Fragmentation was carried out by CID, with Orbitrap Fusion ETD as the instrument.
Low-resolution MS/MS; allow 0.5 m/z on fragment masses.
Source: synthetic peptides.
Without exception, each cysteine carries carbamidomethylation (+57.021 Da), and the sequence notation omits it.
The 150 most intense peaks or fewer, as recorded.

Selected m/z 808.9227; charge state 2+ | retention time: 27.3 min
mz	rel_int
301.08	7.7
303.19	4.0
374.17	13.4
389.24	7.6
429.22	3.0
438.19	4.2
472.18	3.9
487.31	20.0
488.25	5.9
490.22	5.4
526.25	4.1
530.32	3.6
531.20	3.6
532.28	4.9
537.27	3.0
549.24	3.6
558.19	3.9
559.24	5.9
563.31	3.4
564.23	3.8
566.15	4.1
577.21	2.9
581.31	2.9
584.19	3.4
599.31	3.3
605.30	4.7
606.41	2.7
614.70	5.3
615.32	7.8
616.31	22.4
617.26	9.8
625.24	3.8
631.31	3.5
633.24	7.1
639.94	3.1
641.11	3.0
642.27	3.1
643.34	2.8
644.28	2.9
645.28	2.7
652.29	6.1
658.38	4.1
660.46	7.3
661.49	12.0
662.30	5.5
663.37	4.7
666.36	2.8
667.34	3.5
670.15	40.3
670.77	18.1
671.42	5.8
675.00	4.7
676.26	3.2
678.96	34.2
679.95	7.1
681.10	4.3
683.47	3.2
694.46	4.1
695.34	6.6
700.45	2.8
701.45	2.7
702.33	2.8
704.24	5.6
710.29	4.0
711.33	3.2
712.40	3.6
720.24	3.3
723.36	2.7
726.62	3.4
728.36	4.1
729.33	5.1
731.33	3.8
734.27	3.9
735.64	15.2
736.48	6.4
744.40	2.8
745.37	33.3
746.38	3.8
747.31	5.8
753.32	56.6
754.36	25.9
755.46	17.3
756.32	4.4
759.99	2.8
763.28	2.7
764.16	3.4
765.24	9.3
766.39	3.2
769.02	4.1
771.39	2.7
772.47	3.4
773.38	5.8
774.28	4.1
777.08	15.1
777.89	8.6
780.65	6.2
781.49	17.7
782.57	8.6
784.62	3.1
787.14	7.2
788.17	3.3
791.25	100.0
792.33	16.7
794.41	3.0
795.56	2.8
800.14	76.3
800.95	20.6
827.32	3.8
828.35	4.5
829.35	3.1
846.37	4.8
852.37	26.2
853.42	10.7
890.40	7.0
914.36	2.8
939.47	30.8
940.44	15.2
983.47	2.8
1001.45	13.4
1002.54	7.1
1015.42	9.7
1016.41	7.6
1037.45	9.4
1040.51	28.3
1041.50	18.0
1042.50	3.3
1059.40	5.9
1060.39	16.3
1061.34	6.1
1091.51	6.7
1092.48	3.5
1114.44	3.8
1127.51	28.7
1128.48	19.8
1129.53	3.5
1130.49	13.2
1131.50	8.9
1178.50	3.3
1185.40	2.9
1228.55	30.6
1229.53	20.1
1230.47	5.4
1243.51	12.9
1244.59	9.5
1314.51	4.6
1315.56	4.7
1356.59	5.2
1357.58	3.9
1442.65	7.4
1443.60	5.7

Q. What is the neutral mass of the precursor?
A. Multiplying (m/z − 1.00728) by 2 gives a neutral mass of 1615.831 Da.

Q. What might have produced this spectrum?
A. {"FLQTSTSVHELAQR": "confident"}

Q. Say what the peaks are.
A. y2 303.19, y3 374.17, b3 389.24, b4-H2O 472.18, y4 487.31, y4 iso1 488.25, b4 490.22, a5 549.24, b5-H2O 559.24, b5 577.21, y5-NH3 599.31, y5 616.31, y5 iso1 617.26, y12++ 678.96, y13++ 735.64, b7-H2O 747.31, y6 753.32, y6 iso1 754.36, b7 765.24, b7 iso1 766.39, precursor-H2O++ 800.14, b8-H2O 846.37, y7 852.37, y7 iso1 853.42, y8 939.47, y8 iso1 940.44, b9-H2O 983.47, b9 1001.45, b9 iso1 1002.54, y9 1040.51, y9 iso1 1041.50, y10 1127.51, y10 iso1 1128.48, b10 1130.49, b10 iso1 1131.50, y11 1228.55, y11 iso1 1229.53, b11 1243.51, b11 iso1 1244.59, y12 1356.59, y12 iso1 1357.58, b13 1442.65, b13 iso1 1443.60

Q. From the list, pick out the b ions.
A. b3, b4, b5, b7, b9, b10, b11 and b13.

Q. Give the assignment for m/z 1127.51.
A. Ion y10 is the peak at m/z 1127.51: the last 10 residues (STSVHELAQR), charge 1+.

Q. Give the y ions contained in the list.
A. y2, y3, y4, y5, y6, y7, y8, y9, y10, y11, y12 and y13.